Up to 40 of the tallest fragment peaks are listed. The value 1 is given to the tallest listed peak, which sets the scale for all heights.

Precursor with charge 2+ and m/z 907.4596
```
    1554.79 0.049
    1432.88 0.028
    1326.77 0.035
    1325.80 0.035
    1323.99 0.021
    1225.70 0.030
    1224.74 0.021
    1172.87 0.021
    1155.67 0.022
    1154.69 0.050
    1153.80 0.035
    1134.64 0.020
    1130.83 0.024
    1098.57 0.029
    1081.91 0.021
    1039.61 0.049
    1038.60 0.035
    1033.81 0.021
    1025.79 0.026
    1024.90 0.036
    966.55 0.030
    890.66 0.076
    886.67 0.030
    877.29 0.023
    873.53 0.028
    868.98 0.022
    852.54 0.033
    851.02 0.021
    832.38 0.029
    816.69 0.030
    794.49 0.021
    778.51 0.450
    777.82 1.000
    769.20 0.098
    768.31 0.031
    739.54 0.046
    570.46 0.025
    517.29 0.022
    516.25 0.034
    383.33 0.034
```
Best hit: FIPMTADGELNIEDIK(+8) (prob. 0.99)
Formula: C74[13C]6H128N16[15N]2O27S
Error: -0.7 ppm
Matched intensity: 47%
Bonds covered: 8 of 15
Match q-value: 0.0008
Source protein: Probable cysteine desulfurase (csd, P63518)
Residues: 146-161
Protein's organism: Staphylococcus aureus
Measured neutral mass: 1812.905 Da
Fragment assignments: {"777.82": "y14++", "739.54": "y6", "1326.77": "y12 iso1", "1038.60": "y9", "1153.80": "y10", "1325.80": "y12", "383.33": "y3", "852.54": "y7", "1224.74": "y11"}

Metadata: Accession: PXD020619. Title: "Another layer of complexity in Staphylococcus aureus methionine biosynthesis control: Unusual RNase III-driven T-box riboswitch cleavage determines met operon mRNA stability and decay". The sample comes from Staphylococcus aureus subsp. aureus str. Newman. Digestion was done with trypsin. Dissociation method: CID. Low-resolution MS/MS; allow 0.5 m/z on fragment masses.